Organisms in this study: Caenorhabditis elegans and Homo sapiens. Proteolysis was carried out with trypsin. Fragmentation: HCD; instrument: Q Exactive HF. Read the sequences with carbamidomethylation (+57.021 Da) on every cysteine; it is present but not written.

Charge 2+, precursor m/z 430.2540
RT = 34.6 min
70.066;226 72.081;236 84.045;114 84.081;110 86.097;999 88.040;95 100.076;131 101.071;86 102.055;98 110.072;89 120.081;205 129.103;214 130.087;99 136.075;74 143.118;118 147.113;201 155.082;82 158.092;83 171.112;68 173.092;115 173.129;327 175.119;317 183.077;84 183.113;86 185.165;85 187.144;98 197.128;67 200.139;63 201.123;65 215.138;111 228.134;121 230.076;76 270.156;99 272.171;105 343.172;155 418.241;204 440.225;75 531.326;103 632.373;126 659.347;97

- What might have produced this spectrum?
  #1 LNTLAATR - 98%

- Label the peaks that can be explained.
  Imm-L/I (86.097) | y1 (175.119) | y4 (418.241) | y6 (632.373) | b2 (228.134) | y5 (531.326) | y1-17 (158.092) | a2 (200.139)

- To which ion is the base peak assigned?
  The peak at m/z 86.097 is Imm-L/I: the immonium ion of leucine or isoleucine.

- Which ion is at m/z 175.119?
  You are looking at y1 at m/z 175.119, which corresponds to the last residue (R), charge 1+.

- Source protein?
  Spectrin alpha chain (spc-1, Q21408, Caenorhabditis elegans), residues 257 to 264.

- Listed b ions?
  b2.